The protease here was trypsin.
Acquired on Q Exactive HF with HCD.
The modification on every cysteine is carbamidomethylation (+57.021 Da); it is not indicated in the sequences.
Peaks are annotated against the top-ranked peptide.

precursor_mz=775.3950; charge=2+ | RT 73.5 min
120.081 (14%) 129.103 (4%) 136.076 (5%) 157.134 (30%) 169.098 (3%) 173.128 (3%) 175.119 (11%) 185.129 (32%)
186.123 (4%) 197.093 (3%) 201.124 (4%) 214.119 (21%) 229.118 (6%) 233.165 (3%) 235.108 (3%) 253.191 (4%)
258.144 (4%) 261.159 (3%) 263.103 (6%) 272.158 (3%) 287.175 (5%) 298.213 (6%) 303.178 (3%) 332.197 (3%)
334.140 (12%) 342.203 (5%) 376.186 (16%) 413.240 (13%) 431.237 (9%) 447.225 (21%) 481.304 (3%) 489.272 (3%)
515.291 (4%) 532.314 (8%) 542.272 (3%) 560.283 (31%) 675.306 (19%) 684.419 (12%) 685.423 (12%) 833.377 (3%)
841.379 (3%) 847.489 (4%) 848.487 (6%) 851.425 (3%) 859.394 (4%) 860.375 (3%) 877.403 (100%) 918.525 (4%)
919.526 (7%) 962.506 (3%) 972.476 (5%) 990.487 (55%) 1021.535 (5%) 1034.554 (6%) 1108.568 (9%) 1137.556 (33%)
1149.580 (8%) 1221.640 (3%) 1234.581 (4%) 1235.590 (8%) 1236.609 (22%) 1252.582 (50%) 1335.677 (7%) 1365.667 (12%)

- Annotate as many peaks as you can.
  175.12 = y(1) +R | 303.18 = y(2) +Q | 431.24 = y(3) +Q | 560.28 = y(4) +E | 675.31 = y(5) +D | 877.40 = y(7) +TT | 990.49 = y(8) +L | 1137.56 = y(9) +F | 1252.58 = y(10) +D | 1365.67 = y(11) +I | 185.13 = b(2) +AL | 298.21 = b(3) +I | 413.24 = b(4) +D | 542.27 = y(4)-18 | 859.39 = y(7)-18 | 860.38 = y(7)-17 | 972.48 = y(8)-18 | 1234.58 = y(10)-18 | 157.13 = a(2) | 201.12 = internal ID-28 | 229.12 = internal ID | 233.17 = internal FL-28 | 235.11 = internal DF-28 | 261.16 = internal FL | 263.10 = internal DF | 342.20 = internal LID | 376.19 = internal IDF | 489.27 = internal LIDF | 120.08 = immonium F

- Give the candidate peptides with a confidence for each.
  ALIDFLTTDEQQR, probability 0.99
Probably co-isolated: SAVALSGLTVAEEFR, charge 2, m/z 775.41; its peaks: 258.14 = b(3) | 851.43 = y(7) | 1021.54 = y(9) | 1108.57 = y(10)